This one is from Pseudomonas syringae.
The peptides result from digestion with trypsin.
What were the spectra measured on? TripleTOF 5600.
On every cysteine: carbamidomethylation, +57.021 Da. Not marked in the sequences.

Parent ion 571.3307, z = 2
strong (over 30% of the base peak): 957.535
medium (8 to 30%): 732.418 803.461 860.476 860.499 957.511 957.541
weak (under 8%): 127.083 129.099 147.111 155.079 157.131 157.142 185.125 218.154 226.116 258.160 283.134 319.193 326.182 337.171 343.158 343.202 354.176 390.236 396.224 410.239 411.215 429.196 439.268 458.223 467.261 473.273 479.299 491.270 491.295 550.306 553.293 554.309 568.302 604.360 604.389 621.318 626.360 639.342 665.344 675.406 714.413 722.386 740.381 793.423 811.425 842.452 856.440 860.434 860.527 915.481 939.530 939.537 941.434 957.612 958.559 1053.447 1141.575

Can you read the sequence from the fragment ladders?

The precursor has m/z 571.3307 and charge 2+, which gives a neutral mass of 1140.647 Da.

In the y series, reading runs from the C-terminus and begins at water plus a proton (19.018):
y1 147.111: +128.093 = K
y2 218.154: +71.043 = A
y3 319.193: +101.039 = T
y4 390.236: +71.043 = A
y6 604.360: +214.124 = a gap (could be L/I + T, in either order)
y7 675.406: +71.046 = A
y8 732.418: +57.012 = G
y9 803.461: +71.043 = A
y10 860.476: +57.015 = G
y11 957.535: +97.059 = P
Last y -> MH+ (whole peptide): 184.12 = a gap (could be A + L/I, in either order)

The b series goes from the N-terminus, and its starting value is a proton (1.007):
b2 185.125: +184.118 = a gap (could be A + L/I, in either order)
b ion 410.239: +225.114 = a gap (could be P + Q, in either order)
b ion 467.261: +57.022 = G

These singly charged ions give only part of the sequence: [gap 184.118]PGAGA[gap 214.124]ATAK.

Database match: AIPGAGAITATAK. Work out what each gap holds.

184.118: AI, 184.121 by calculation
214.124: IT, 214.132 by calculation
Its calculated mass is 1140.650 Da, and the precursor gives 1140.647.

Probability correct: 99%
Fragment matches: 147.111 (y(1)); 157.131 (a(2)); 185.125 (b(2)); 218.154 (y(2)); 226.116 (internal-PGA); 319.193 (y(3)); 354.176 (internal-PGAGA); 390.236 (y(4)); 410.239 (b(5)); 439.268 (a(6)); 467.261 (b(6)); 473.273 (y(5)-H2O); 604.360 (y(6)); 675.406 (y(7)); 714.413 (y(8)-H2O); 732.418 (y(8)); 803.461 (y(9)); 860.476 (y(10)); 939.530 (y(11)-H2O); 957.535 (y(11))